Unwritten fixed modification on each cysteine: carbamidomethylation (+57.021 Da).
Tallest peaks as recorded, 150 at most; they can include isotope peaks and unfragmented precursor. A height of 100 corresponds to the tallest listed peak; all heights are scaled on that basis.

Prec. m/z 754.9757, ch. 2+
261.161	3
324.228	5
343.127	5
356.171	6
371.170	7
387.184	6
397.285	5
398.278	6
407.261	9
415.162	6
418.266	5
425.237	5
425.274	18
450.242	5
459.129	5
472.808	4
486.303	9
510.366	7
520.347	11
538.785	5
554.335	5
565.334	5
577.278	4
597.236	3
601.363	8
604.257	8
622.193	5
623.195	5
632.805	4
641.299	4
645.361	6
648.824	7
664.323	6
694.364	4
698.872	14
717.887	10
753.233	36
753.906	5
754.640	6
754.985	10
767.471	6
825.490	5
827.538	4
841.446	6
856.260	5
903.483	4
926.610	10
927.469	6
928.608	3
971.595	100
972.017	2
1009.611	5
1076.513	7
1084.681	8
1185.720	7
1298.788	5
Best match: LPLTIPPLVFSALK
Confidence in the match: 0.90
Mods: none
Formula: C75H125N15O17
Error: -0.6 ppm
Matched intensity: 43%
Backbone bonds with an ion: 6 of 13
Measured neutral mass: 1507.937 Da
Annotation: 324.23: b3, 407.26: b4-H2O, 418.27: y4, 425.27: b4, 486.30: y9++, 520.35: b5-H2O, 554.34: int. PPLVF, 565.33: y5, 827.54: b8-H2O, 926.61: b9-H2O, 971.60: y9, 1084.68: y10, 1185.72: y11, 1298.79: y12

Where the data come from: Biological source: Arabidopsis thaliana. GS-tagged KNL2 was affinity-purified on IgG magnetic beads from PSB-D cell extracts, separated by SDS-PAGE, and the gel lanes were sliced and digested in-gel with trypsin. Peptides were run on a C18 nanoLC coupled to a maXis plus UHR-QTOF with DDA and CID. Peptides were produced with trypsin as the protease. Acquisition instrument: maXis.